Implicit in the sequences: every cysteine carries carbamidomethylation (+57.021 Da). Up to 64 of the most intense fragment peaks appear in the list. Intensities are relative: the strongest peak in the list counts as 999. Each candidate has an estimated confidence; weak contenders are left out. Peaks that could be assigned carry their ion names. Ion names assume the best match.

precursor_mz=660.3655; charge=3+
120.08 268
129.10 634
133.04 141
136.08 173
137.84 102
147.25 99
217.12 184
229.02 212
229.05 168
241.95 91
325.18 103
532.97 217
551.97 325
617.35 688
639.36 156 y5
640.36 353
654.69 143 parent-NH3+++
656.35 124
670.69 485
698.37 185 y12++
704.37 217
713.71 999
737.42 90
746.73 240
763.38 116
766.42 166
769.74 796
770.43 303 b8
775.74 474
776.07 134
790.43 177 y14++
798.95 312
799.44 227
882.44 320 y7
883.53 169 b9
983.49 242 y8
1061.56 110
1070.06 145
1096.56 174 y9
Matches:
  KALSAIADLLTNEHERVV 0.90
Modifications: none
Calculated monoisotopic mass: 1978.0847 Da
Explained intensity: 18%
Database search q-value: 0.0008
Protein: Catenin delta-1 (CTNND1, O60716)
Protein's organism: Homo sapiens

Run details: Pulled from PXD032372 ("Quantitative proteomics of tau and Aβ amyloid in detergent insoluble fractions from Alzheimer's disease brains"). Taxonomy: Homo sapiens. Sample details: material: frontal cortex; clinical group: Alzheimer's disease. The sample was digested using Lys-N. Spectra were acquired by HCD fragmentation; the instrument was Orbitrap Eclipse.